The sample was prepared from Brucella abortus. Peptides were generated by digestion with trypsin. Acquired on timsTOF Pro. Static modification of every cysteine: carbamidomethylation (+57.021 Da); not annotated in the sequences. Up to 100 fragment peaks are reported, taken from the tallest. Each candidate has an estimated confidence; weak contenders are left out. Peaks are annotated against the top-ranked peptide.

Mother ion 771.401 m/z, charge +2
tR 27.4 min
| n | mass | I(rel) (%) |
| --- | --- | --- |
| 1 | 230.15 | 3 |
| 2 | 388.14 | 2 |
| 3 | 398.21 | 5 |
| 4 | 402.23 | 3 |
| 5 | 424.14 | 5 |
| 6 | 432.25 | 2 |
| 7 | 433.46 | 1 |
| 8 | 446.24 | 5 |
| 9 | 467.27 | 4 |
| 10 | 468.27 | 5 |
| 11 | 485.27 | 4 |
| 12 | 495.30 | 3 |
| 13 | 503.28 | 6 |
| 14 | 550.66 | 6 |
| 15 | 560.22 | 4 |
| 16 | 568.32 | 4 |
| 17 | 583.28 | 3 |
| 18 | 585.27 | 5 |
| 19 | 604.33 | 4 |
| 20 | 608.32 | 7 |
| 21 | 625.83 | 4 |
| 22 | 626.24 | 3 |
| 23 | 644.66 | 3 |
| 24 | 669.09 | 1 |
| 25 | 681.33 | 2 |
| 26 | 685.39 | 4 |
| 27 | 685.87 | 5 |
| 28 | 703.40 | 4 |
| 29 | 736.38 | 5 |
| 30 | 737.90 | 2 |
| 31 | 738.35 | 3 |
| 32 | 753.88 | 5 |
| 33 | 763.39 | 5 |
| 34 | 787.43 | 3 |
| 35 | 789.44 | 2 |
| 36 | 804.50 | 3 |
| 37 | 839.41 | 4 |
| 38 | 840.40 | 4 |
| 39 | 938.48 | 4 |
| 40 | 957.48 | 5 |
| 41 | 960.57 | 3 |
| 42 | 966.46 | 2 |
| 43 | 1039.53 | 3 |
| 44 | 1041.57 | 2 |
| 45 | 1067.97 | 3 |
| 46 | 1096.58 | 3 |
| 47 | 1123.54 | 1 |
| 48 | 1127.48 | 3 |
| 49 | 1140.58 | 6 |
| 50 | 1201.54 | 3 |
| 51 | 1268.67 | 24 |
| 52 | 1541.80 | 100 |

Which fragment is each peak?
y5 = 681.33; y6 = 738.35; y7 = 839.41; y8 = 938.48; y9 = 1039.53; y10 = 1140.58; y11 = 1268.67; b5 = 503.28; b6 = 604.33; b7 = 703.40; y10-NH3 = 1123.54; y11-H2O^2 = 625.83; b5-H2O = 485.27; b7-H2O = 685.39; b8-NH3 = 787.43; precursor = 1541.80; int TTKT = 432.25

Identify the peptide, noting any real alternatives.
ATTKTTVTGVEMFR
Confidence: near certain, 99%

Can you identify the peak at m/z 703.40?
m/z: 703.40 | Ion: b7 | Description: the first 7 residues (ATTKTTV), charge 1+

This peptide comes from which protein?
Elongation factor Tu (tuf1, Q2YM08), residues 247 to 260.